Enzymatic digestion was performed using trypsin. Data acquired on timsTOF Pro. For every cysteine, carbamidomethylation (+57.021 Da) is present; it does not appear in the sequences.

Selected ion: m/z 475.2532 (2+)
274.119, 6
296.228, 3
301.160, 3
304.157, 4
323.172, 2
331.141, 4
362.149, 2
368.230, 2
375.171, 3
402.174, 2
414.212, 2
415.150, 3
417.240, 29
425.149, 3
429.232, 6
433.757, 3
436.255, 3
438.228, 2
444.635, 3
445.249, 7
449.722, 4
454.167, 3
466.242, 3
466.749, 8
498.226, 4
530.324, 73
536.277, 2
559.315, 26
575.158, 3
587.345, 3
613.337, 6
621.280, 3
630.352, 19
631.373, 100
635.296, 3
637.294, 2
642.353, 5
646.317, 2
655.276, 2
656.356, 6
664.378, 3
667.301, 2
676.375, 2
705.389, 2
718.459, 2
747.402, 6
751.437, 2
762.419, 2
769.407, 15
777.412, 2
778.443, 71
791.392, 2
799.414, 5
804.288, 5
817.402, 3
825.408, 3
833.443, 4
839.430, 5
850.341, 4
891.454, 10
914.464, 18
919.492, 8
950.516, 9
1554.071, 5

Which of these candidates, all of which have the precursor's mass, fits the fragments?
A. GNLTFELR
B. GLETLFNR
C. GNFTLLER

GNFTLLER, listed as C. A count of matched b and y ions gives 2 for A, 0 for B and 5 for C.

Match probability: 99%
Labelled peaks:
y2	304.157
b4-H2O	402.174
y3	417.240
y7-NH3++	438.228
prec-H2O++	466.242
prec-NH3++	466.749
y4	530.324
y5	631.373
y6	778.443